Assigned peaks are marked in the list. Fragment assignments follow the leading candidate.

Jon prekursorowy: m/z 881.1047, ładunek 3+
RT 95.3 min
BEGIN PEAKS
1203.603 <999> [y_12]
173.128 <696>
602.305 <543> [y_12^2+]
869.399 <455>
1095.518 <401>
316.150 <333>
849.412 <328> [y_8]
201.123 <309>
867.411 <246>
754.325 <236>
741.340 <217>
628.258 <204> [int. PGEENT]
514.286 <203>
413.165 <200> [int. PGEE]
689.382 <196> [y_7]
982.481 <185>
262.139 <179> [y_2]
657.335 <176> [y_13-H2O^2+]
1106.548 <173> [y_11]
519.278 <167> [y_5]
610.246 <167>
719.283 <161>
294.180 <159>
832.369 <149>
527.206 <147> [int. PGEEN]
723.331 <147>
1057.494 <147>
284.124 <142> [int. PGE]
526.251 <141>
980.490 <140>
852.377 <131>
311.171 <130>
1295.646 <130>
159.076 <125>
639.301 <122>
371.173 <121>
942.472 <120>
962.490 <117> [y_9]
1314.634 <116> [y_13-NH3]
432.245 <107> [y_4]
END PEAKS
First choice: AVPGEENTLQLSAQPGSLC(+57.02)GLSAVDK, fairly high, 90%
Mods: carbamidomethylation on C19
Calculated monoisotopic mass: 2640.3065 Da
Error: -5.4 ppm
Intensity explained: 41%
Cleavages seen: 8 of 25
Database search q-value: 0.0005
Protein match: Alpha-2-macroglobulin (LOC106580921, A0A1S3NRT6)
Location: 593-618
Taxon: Salmo salar
Measured neutral mass: 2640.292 Da
Residues whose order the peaks leave open: A1-Q14, G16-S17, G20-L21, A23-V24, D25-K26

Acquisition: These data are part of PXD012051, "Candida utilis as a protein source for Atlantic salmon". Organism: Salmo salar. Sample conditions: material: blood plasma. Peptides were produced with trypsin as the protease. The experiment used Q Exactive as its mass spectrometer.